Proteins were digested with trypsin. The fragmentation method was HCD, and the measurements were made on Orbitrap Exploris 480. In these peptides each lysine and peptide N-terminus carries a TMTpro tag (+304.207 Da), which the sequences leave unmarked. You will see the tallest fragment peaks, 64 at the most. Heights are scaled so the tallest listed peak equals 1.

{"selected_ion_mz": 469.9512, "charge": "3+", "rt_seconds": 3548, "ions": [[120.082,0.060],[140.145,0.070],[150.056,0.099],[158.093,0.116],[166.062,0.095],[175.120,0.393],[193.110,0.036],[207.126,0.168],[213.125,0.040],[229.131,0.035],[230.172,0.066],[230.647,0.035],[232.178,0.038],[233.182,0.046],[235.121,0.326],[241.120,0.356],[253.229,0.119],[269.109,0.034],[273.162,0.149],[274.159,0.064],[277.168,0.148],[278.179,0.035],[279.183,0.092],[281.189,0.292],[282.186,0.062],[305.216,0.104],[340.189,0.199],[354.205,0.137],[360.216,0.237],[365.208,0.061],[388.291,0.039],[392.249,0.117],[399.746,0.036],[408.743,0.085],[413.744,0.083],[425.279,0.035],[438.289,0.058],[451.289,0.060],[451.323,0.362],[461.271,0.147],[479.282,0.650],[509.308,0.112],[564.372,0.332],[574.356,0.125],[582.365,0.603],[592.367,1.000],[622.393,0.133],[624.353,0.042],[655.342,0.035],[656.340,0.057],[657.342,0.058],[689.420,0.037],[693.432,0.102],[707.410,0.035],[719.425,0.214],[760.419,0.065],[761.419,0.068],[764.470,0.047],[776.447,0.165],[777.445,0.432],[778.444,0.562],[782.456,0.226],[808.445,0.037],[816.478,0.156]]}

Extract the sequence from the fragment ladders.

For the precursor at m/z 469.9512 in charge state 3+, the neutral mass is 1406.832 Da.

y ions in order from the C-terminus, measured from water plus a proton (19.018):
y1 451.323: +432.305 = K(+304.21)
y2 582.365: +131.042 = M
y3 719.425: +137.060 = H
y4 816.478: +97.053 = P
Remaining mass between the last y ion and MH+: 591.36 = a gap that fits M + R, after taking off the terminal +304.21 (order open)

b ions in order from the N-terminus, measured from a proton (1.007):
b1 392.249: +391.242 = S with the terminal +304.21
b2 479.282: +87.033 = S
b3 592.367: +113.085 = L/I
b4 689.420: +97.053 = P
From the last b ion up to MH+ less water: 700.41 = a gap (residues unknown)

This spectrum was matched to SSIPHMK, which has a computed mass of 1406.820 Da. Telling L from I takes more than these masses.

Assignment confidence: high, 99%
Marked peaks: b(3) (592.367) | b(2) (479.282) | y(2) (582.365) | y(1) (451.323) | a(3) (564.372) | int(PH) (235.121) | y(3)^2 (360.216) | y(3) (719.425) | int(PH-CO) (207.126) | y(4) (816.478) | b(2)-H2O (461.271) | b(3)-H2O (574.356) | b(1) (392.249) | whole tag (305.216) | y(4)^2 (408.743) | b(5)^2 (413.744) | a(2) (451.289) | b(4) (689.420) | int(HM) (269.109)